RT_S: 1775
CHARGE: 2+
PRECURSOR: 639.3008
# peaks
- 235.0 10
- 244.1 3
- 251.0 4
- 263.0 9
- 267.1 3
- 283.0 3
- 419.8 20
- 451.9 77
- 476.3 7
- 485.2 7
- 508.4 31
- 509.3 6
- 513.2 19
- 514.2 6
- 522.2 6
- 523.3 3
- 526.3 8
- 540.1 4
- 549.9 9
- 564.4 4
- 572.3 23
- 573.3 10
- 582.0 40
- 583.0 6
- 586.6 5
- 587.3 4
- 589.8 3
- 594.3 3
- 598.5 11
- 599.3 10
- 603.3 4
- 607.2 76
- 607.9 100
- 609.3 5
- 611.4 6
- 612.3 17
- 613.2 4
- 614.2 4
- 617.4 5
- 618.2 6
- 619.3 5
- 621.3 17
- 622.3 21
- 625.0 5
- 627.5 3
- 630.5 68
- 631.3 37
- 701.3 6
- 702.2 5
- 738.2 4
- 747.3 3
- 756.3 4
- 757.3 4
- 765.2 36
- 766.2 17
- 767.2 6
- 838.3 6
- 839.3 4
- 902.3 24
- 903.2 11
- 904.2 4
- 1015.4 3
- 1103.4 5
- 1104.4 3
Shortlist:
1. DFLHENSM[Oxidation]LR | near certain, 99%
Formula: C54H84N16O18S | Monoisotopic mass: 1276.5870 Da | Precursor mass error: +0.0 ppm
Explained peaks: 235.0 is a2 | 263.0 is b2 | 451.9 is y7++ | 485.2 is a4 | 508.4 is y8++ | 513.2 is b4 | 514.2 is b4 isotope | 522.2 is y4 | 582.0 is y9++ | 618.2 is y5-H2O | 630.5 is precursor-H2O++ | 738.2 is b6-H2O | 747.3 is y6-H2O | 756.3 is b6 | 765.2 is y6 | 766.2 is y6 isotope | 902.3 is y7 | 903.2 is y7 isotope | 1015.4 is y8 | 1103.4 is b9 | 1104.4 is b9 isotope

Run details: Sample conditions: run type: standard; material: synthetic tryptic peptide pool. How were the spectra acquired? On Orbitrap Fusion ETD, using CID. Fragments were measured at unit resolution, so match them within 0.5 m/z. The peptides are synthetic standards.